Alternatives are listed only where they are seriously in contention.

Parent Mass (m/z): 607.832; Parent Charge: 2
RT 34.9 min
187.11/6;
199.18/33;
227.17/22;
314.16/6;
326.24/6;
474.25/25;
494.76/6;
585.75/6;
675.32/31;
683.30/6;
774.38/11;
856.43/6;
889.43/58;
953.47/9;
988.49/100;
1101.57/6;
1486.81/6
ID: ILVDVSNPTEK (very high, 99%)
PTMs: none
Molecular formula: C53H91N13O19
Theoretical neutral mass: 1213.6554 Da
Matched intensity: 84%
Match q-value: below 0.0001
Source protein: Metalloreductase STEAP3 (Steap3, Q8CI59)
Protein's organism: Mus musculus
Order not shown by the fragments: D4-V5, S6-N7, P8-K11
Peaks accounted for: 187.11 -> VS internal, 199.18 -> a2, 227.17 -> b2, 326.24 -> b3, 474.25 -> y4, 675.32 -> y6, 889.43 -> y8, 988.49 -> y9, 1101.57 -> y10

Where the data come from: Sample from Mus musculus. Experimental condition: material: liver. The proteins underwent trypsin digestion. Instrument for these spectra: TripleTOF 5600.